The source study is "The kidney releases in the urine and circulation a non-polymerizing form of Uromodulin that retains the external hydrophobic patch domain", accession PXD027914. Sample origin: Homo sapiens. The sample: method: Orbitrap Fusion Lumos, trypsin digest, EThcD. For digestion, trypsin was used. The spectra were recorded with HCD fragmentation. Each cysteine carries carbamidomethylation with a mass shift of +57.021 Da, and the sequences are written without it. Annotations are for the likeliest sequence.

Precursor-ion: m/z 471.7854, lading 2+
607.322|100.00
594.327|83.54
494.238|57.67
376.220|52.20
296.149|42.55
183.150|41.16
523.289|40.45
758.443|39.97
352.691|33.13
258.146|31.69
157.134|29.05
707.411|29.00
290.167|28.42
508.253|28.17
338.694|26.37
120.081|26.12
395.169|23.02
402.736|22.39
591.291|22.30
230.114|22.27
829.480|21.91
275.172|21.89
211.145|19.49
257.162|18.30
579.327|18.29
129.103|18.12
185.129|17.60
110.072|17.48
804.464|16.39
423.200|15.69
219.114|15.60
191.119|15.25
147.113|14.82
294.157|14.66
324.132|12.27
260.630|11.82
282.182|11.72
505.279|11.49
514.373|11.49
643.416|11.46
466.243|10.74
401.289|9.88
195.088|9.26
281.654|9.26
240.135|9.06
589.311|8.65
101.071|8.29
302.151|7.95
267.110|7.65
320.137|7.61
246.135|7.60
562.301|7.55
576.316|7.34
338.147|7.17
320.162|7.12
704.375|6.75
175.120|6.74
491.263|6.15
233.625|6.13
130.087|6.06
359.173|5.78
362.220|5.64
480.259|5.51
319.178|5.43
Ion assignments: 175.120 y1 | 401.289 y3 | 514.373 y4 | 643.416 y5 | 758.443 y6 | 829.480 y7 | 185.129 b2 | 157.134 a2
Likeliest peptide: LADEIIIR
P(correct): 90%
Error: +1.8 ppm; From protein: Uromodulin (UMOD, P07911); Neutral mass: 941.556 Da; Cleavage: one end was not made by the enzyme